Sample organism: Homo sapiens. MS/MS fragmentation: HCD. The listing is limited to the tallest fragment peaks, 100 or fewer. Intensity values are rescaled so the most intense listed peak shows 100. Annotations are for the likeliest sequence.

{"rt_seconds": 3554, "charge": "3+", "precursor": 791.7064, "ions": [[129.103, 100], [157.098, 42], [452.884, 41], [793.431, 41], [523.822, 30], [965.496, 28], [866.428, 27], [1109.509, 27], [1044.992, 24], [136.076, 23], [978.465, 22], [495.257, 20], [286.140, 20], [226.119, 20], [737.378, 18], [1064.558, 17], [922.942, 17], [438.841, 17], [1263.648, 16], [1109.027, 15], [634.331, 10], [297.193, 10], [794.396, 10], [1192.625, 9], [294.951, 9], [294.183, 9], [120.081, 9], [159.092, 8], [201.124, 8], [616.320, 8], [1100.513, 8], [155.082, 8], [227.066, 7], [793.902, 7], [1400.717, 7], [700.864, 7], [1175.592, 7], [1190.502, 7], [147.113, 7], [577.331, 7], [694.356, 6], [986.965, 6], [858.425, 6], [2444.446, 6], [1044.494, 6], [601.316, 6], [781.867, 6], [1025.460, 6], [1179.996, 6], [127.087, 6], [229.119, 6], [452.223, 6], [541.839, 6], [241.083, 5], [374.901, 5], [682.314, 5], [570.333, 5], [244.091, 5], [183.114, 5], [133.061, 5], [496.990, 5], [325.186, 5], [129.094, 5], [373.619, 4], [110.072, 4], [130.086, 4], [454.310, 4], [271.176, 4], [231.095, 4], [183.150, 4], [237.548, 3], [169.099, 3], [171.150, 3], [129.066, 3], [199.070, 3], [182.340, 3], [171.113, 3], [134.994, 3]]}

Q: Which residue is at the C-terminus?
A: K, lysine.

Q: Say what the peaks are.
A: 147.113 -> y1, 294.183 -> y2, 495.257 -> y4, 737.378 -> y6, 866.428 -> y7, 965.496 -> y8, 1064.558 -> y9, 1192.625 -> y10, 1263.648 -> y11, 1400.717 -> y12, 700.864 -> y12++, 793.902 -> y13++, 858.425 -> y14++, 922.942 -> y15++, 986.965 -> y16++, 1044.494 -> y17++, 157.098 -> b2, 286.140 -> b3, 130.086 -> y1-NH3, 1175.592 -> y10-NH3, 978.465 -> y16-NH3++, 129.103 -> a2, 183.114 -> internal-LS-H2O, 201.124 -> internal-LS, 229.119 -> internal-VE, 110.072 -> immonium H, 120.081 -> immonium F, 159.092 -> immonium W

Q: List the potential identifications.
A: GVEDQEEWHAQVVEELSNFK
P(correct): 0.99
Not ruled out: n/a

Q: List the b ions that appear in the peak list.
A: b2 and b3.

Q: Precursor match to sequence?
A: The calculated value is m/z 791.7046, and the resulting error is +2.2 ppm.

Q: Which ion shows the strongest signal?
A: At m/z 129.103 the ion is a2, which denotes the first 2 residues (GV), charge 1+, minus CO.

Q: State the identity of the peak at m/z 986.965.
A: The peak at m/z 986.965 comes from y16++, that is, the last 16 residues (QEEWHAQVVEELSNFK), charge 2+.